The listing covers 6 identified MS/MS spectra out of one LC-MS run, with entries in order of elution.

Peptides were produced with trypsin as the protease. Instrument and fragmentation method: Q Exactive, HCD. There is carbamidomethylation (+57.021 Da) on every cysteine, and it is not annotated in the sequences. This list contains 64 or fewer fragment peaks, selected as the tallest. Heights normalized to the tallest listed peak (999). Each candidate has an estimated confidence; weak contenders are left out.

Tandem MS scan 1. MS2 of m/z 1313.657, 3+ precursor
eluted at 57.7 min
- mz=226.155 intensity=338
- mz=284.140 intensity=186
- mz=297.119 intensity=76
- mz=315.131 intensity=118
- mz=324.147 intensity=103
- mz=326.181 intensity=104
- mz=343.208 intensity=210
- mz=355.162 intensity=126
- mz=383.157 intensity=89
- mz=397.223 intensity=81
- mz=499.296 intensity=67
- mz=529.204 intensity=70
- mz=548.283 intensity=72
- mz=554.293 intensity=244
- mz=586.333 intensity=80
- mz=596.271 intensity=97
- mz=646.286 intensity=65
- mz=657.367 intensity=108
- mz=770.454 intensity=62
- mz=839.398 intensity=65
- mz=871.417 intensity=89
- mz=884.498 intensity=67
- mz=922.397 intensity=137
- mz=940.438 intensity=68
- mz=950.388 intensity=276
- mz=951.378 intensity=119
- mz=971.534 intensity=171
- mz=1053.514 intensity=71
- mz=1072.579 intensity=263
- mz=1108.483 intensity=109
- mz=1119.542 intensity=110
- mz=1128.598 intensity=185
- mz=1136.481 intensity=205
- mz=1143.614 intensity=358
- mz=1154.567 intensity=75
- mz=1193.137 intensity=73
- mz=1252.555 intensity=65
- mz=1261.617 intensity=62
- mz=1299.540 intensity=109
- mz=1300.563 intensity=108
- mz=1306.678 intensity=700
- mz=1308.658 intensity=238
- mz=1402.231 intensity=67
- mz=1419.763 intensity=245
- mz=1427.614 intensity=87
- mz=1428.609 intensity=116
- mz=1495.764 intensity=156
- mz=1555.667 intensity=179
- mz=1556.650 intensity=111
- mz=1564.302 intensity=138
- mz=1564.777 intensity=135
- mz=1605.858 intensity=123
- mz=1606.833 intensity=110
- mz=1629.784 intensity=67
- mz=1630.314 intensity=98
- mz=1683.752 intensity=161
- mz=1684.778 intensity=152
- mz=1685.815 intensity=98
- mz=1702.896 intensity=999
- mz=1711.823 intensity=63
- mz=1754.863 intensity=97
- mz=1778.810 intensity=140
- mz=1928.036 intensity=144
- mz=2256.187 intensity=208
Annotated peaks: 343.21 (y3 +PAR); 499.30 (y5 +GV); 586.33 (y6 +S); 657.37 (y7 +A); 770.45 (y8 +L); 884.50 (y9 +N); 971.53 (y10 +S); 1072.58 (y11 +T); 1143.61 (y12 +A); 1306.68 (y13 +Y); 1419.76 (y14 +I); 1605.86 (y15 +W); 1702.90 (y16 +P); 1928.04 (y18 +PK); 2256.19 (y22); 1128.60 (y22++); 1402.23 (y26++); 950.39 (b9); 1136.48 (b10 +W); 1299.54 (b11 +Y); 1427.61 (b12 +Q); 1555.67 (b13 +Q); 1683.75 (b14 +K); 326.18 (y3-NH3); 315.13 (b4-H2O); 1711.82 (b31-H2O++); 1108.48 (a10); 226.16 (int. KP); 284.14 (int. PW); 324.15 (int. HW); 397.22 (int. PWI); 548.28 (int. YQQK); 554.29 (int. PGSSPK); 1428.61 (b12 isotope)
Possible identities:
- ASSSVSYMHWYQQKPGSSPKPWIYATSNLASGVPAR - 99%

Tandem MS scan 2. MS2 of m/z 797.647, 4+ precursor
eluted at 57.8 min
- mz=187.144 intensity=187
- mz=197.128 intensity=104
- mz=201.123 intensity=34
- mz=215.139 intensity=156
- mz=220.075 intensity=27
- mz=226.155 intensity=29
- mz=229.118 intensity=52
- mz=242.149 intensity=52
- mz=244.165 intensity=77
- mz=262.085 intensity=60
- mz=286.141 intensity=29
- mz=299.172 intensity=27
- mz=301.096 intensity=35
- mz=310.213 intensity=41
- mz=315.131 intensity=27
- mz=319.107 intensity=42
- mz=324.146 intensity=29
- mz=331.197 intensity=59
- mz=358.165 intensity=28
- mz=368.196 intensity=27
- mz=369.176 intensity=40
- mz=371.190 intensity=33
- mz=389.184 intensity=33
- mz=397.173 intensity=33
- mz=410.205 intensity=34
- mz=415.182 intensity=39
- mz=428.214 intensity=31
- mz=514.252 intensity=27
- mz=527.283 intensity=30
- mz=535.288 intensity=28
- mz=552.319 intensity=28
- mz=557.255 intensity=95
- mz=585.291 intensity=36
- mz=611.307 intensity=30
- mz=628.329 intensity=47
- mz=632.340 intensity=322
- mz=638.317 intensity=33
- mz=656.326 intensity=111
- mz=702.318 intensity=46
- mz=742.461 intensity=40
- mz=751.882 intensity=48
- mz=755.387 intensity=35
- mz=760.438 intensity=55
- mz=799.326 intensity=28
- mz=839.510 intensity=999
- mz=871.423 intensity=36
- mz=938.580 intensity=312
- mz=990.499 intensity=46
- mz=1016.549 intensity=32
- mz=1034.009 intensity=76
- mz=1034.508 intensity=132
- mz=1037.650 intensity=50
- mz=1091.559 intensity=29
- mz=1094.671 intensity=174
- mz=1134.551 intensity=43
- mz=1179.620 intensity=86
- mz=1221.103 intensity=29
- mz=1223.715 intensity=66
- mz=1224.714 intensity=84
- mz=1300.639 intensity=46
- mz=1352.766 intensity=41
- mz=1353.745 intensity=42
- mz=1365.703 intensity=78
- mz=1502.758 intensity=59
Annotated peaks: 244.17 (y2 +PK); 331.20 (y3 +S); 535.29 (y5 +GF); 632.34 (y6 +P); 760.44 (y7 +K); 1016.55 (y9 +QQ); 1179.62 (y10 +Y); 1365.70 (y11 +W); 1502.76 (y12 +H); 751.88 (y12++); 990.50 (y16++); 1034.01 (y17++ +S); 1221.10 (y21++); 215.14 (b2 +IT); 226.16 (y2-H2O); 197.13 (b2-H2O); 310.21 (b3-H2O); 187.14 (a2); 301.10 (int. CSA-H2O); 319.11 (int. CSA); 389.18 (int. PGFS); 1034.51 (y17++ isotope)
Possible identities:
- ITITCSASSSISSNYLHWYQQKPGFSPK - 90%

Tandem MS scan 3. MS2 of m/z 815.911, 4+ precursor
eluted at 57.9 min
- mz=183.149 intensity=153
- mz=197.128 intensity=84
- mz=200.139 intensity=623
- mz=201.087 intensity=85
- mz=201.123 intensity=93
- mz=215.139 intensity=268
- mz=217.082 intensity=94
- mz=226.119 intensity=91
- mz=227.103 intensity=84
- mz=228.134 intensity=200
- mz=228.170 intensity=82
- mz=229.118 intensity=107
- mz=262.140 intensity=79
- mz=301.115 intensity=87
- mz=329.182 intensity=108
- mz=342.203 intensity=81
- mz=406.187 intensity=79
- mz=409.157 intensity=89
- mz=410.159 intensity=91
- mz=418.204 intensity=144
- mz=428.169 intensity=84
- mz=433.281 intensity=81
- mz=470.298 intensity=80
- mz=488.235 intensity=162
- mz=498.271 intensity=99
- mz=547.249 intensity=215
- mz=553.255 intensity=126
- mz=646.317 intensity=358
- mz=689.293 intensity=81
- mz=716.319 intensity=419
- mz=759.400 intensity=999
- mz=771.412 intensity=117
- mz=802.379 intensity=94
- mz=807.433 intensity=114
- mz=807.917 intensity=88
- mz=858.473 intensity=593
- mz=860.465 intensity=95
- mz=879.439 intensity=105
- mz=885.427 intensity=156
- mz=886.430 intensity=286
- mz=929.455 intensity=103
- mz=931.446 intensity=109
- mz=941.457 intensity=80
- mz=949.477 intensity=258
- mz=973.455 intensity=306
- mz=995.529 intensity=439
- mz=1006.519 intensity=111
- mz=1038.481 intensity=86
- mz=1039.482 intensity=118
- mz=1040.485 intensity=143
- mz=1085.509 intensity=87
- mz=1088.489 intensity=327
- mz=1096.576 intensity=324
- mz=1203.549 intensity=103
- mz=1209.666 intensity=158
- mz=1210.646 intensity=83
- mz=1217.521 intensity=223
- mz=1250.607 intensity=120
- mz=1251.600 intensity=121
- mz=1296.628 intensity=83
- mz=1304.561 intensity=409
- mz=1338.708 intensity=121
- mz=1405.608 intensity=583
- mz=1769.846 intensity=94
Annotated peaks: 418.20 (y3 +NER); 547.25 (y4 +E); 646.32 (y5 +V); 759.40 (y6 +L); 858.47 (y7 +V); 995.53 (y8 +H); 498.27 (y8++); 1096.58 (y9 +T); 1209.67 (y10 +L); 1338.71 (y11 +E); 1769.85 (y15); 885.43 (y15++); 949.48 (y16++ +K); 228.17 (b2 +KV); 470.30 (b4 +EI); 929.46 (b9); 1250.61 (b12 +SSF); 1251.60 (b23++); 1085.51 (b11-H2O); 301.12 (int. GDQ); 342.20 (int. VEI)
Possible identities:
- KVEIAESGDSSFIKGDQMELTHVLVENER - 99%

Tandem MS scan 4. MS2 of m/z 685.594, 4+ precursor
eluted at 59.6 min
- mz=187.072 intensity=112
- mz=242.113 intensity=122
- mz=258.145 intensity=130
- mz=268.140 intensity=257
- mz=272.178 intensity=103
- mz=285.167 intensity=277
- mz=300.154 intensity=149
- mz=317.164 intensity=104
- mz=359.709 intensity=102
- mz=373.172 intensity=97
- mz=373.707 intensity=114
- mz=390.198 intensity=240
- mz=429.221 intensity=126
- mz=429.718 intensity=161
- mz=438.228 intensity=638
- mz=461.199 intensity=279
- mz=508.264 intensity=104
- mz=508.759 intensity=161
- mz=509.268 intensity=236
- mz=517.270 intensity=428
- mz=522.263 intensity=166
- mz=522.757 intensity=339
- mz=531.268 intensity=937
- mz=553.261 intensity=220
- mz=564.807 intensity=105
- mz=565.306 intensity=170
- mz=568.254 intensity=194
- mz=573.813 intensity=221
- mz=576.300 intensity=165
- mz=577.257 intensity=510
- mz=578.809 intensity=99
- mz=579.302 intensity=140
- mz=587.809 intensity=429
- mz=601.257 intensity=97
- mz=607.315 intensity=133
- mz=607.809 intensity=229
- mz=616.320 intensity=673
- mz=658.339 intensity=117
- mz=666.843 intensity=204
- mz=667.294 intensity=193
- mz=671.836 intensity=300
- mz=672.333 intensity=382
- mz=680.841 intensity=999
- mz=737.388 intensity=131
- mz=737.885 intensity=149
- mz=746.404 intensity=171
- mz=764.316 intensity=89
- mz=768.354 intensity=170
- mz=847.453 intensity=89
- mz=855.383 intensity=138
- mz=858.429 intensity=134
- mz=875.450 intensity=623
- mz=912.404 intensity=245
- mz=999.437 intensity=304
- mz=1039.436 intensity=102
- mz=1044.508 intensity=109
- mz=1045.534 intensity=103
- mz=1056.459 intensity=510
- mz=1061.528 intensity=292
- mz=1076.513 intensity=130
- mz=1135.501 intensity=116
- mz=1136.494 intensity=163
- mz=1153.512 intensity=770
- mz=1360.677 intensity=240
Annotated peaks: 390.20 (y3 +NEK); 553.26 (y4 +Y); 768.35 (y6 +TN); 855.38 (y7 +S); 912.40 (y8 +G); 999.44 (y9 +S); 1056.46 (y10 +G); 1153.51 (y11 +P); 577.26 (y11++); 285.17 (b2 +QR); 576.30 (b5 +PGH); 317.16 (b6++ +G); 746.40 (b7 +L); 373.71 (b7++); 875.45 (b8 +E); 438.23 (b8++); 1061.53 (b9 +W); 531.27 (b9++); 587.81 (b10++ +I); 616.32 (b11++ +G); 1360.68 (b12 +E); 680.84 (b12++); 737.39 (b13++ +I); 258.15 (y2-H2O); 373.17 (y3-NH3); 1039.44 (y10-NH3); 1135.50 (y11-H2O); 1136.49 (y11-NH3); 568.25 (y11-H2O++); 268.14 (b2-NH3); 858.43 (b8-NH3); 429.22 (b8-H2O++); 429.72 (b8-NH3++); 1044.51 (b9-NH3); 522.26 (b9-H2O++); 522.76 (b9-NH3++); 578.81 (b10-H2O++); 607.32 (b11-H2O++); 607.81 (b11-NH3++); 671.84 (b12-H2O++); 672.33 (b12-NH3++); 847.45 (a8); 187.07 (int. GE); 242.11 (int. PGS); 300.15 (int. GLE); 737.89 (b13++ isotope)
Possible identities:
- QRPGHGLEWIGEILPGSGSTNYNEK - 99%

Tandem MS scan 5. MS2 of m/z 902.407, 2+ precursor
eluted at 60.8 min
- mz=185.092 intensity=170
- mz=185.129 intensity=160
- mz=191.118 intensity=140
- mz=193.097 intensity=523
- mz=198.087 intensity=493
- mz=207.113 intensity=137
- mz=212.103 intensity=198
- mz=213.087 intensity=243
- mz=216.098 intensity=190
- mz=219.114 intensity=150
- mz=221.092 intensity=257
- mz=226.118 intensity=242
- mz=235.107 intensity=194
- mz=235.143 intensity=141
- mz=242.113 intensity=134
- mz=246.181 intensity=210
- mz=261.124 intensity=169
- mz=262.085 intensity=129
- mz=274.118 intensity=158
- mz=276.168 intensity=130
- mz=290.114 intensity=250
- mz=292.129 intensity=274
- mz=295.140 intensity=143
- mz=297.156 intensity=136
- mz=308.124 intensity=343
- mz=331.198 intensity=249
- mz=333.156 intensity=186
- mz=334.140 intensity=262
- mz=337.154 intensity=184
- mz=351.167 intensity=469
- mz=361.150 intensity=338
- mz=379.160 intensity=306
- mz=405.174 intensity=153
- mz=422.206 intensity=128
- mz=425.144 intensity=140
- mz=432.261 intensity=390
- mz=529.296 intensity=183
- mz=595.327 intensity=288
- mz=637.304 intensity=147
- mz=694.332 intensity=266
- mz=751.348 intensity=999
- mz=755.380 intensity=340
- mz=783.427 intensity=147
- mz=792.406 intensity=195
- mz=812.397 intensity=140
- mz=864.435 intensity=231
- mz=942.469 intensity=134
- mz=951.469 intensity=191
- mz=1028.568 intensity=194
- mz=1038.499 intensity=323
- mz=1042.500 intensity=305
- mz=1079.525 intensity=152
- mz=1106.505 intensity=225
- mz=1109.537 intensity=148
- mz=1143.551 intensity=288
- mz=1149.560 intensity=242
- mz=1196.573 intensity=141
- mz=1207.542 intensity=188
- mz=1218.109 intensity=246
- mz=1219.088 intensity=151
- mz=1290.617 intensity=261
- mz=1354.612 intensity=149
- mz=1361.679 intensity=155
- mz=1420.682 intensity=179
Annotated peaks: 246.18 (y2 +VK); 432.26 (y3 +W); 595.33 (y4 +Y); 1106.51 (y8); 1207.54 (y9 +T); 1354.61 (y10 +F); 216.10 (b3 +ASG); 379.16 (b4 +Y); 792.41 (y6-CH4SO); 1042.50 (y8-CH4SO); 1143.55 (y9-CH4SO); 1290.62 (y10-CH4SO); 198.09 (b3-H2O); 361.15 (b4-H2O); 351.17 (a4)
Possible identities:
- ASGYAFTSYNM(ox)YWVK - 99%

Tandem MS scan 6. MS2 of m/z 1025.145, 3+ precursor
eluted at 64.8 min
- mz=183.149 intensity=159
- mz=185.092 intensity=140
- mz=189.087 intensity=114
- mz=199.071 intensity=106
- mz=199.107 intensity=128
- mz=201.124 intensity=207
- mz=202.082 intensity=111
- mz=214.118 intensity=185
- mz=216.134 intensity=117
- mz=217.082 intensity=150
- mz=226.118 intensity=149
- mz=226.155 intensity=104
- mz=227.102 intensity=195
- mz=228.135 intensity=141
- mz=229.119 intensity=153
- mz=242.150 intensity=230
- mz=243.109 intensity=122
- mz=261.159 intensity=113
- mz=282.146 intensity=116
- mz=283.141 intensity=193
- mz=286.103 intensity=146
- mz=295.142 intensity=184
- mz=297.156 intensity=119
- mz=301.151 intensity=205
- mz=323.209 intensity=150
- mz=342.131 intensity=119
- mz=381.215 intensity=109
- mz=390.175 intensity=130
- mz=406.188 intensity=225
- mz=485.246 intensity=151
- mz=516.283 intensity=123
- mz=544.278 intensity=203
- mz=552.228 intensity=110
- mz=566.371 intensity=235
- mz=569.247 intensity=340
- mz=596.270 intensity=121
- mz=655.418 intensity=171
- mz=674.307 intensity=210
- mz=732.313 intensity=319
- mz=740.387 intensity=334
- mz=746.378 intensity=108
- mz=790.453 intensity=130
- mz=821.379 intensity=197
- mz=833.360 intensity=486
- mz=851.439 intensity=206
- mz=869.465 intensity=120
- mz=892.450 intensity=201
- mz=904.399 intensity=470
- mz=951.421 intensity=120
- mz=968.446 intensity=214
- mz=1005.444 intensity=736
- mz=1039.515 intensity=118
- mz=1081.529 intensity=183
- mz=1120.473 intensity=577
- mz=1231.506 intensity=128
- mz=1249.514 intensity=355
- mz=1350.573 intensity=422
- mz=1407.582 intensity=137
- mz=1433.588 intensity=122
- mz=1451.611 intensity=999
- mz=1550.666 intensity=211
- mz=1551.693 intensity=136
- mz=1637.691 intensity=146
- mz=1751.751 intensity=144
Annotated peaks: 406.19 (y3 +CAR); 569.25 (y4 +Y); 732.31 (y5 +Y); 833.36 (y6 +T); 904.40 (y7 +A); 1005.44 (y8 +T); 1120.47 (y9 +D); 1249.51 (y10 +E); 1350.57 (y11 +T); 1451.61 (y12 +T); 1550.67 (y13 +V); 1751.75 (y15 +NS); 217.08 (b2 +DT); 674.31 (b6); 821.38 (b7 +F); 968.45 (b8 +F); 1081.53 (b9 +L); 552.23 (y4-NH3); 1231.51 (y10-H2O); 1433.59 (y12-H2O); 199.07 (b2-H2O); 286.10 (b3-H2O); 951.42 (b8-NH3); 189.09 (a2); 201.12 (int. VT); 202.08 (int. NS); 216.13 (int. SK); 228.14 (int. LN); 242.15 (int. LQ); 243.11 (int. NQ); 261.16 (int. FL); 283.14 (int. NSV-H2O); 295.14 (int. FF); 301.15 (int. NSV); 390.18 (int. NQF)
Possible identities:
- DTSKNQFFLQLNSVTTEDTATYYCAR - 99%